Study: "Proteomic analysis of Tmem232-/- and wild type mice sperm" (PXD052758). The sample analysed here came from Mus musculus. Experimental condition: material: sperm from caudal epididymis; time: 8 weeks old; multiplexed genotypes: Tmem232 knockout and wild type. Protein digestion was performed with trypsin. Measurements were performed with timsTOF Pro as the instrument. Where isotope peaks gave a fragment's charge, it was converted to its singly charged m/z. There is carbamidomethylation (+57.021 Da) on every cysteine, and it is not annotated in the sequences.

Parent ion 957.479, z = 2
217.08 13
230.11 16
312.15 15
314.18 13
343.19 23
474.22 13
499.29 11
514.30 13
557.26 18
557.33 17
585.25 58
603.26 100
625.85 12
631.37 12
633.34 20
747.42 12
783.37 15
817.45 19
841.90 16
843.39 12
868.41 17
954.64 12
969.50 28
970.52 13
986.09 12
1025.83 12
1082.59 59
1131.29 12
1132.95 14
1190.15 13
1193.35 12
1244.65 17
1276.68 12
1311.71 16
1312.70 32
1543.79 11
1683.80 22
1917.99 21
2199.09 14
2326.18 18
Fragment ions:
| m/z | ion |
|---|---|
| 230.11 | y2 +PN |
| 343.19 | y3 +L |
| 499.29 | y5 +GV |
| 747.42 | y7 +FT |
| 1311.71 | y13 |
| 474.22 | b5 |
| 603.26 | b6 +E |
| 868.41 | b9 +PPA |
| 585.25 | b6-18 |
Leading candidate: ASDSLEPPAADLFTGVLPN
Chance of being right: 90%
Lower-ranked matches: -
Formula: C85H132N20O30
Monoisotopic mass: 1912.9418 Da
Matched intensity: 34%
Backbone bonds with an ion: 7 of 18
Protein: Lysosomal alpha-mannosidase (Man2b1, O09159)
Residues: 241-259
Protein's organism: Mus musculus
Measured neutral mass: 1912.943 Da
Order not fixed by the main ion series: A1-L5, P7-A9, A10-L12, F13-T14, G15-V16, P18-N19